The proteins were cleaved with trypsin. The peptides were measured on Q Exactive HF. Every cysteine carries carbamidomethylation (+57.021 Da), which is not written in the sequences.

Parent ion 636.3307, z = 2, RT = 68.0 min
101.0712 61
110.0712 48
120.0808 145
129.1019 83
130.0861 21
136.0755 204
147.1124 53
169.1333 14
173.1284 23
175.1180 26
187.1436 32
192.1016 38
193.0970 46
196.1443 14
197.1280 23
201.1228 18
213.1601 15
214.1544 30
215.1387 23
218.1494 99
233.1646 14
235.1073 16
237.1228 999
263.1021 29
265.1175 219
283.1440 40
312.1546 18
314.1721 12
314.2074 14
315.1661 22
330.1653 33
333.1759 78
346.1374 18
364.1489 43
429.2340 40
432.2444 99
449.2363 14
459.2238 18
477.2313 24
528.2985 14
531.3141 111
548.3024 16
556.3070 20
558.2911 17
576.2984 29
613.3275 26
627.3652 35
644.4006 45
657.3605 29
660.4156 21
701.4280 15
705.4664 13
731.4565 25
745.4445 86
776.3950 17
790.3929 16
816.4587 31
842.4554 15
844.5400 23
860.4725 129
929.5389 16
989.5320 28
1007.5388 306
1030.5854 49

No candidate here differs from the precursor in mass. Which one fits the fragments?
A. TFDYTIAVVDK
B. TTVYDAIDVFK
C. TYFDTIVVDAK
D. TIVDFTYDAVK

Answer: C
The number of matched b and y ions is 5 for A, 1 for B, 10 for C and 6 for D.

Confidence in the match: 0.99
Explained peaks:
m/z 147.11: y1
m/z 218.15: y2
m/z 333.18: y3
m/z 432.24: y4
m/z 531.31: y5
m/z 644.40: y6
m/z 745.44: y7
m/z 860.47: y8
m/z 1007.54: y9
m/z 265.12: b2
m/z 129.10: y1-H2O
m/z 130.09: y1-NH3
m/z 201.12: y2-NH3
m/z 315.17: y3-H2O
m/z 627.37: y6-NH3
m/z 842.46: y8-H2O
m/z 989.53: y9-H2O
m/z 237.12: a2
m/z 187.14: internal-TI-CO
m/z 197.13: internal-TI-H2O
m/z 213.16: internal-IV
m/z 215.14: internal-TI
m/z 235.11: internal-FD-CO
m/z 263.10: internal-FD
m/z 312.15: internal-DTI-H2O
m/z 314.17: internal-VVD
m/z 314.21: internal-TIV
m/z 330.17: internal-DTI
m/z 346.14: internal-FDT-H2O
m/z 364.15: internal-FDT
m/z 429.23: internal-DTIV
m/z 477.23: internal-FDTI
m/z 120.08: imm. F
m/z 136.08: imm. Y